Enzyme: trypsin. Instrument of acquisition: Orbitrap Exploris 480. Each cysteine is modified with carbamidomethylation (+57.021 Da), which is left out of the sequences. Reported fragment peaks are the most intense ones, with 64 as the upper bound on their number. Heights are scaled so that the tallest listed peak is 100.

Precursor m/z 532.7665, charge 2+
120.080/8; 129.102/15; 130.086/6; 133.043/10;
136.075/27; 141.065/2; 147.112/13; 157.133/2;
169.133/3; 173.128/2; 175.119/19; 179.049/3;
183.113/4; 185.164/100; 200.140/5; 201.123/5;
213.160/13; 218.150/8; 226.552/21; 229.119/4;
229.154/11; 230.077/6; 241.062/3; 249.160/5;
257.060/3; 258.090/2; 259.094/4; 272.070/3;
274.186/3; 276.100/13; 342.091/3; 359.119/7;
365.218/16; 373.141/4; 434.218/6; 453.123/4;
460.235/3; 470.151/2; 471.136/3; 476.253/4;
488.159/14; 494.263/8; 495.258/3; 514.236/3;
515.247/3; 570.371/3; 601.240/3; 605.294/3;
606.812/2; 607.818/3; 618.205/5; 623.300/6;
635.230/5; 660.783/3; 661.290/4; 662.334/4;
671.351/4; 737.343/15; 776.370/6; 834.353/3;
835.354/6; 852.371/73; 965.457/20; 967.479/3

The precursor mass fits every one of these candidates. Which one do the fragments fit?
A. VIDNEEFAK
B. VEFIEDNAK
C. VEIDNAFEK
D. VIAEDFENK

Candidate A: VIDNEEFAK.

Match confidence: 99%
Peaks accounted for: 147.112 = y1, 218.150 = y2, 365.218 = y3, 494.263 = y4, 623.300 = y5, 737.343 = y6, 852.371 = y7, 965.457 = y8, 213.160 = b2, 129.102 = y1-H2O, 130.086 = y1-NH3, 200.140 = y2-H2O, 201.123 = y2-NH3, 476.253 = y4-H2O, 605.294 = y5-H2O, 834.353 = y7-H2O, 835.354 = y7-NH3, 185.164 = a2, 229.119 = ID internal, 230.077 = DN internal, 259.094 = EE internal, 359.119 = DNE internal, 488.159 = DNEE internal, 120.080 = imm. F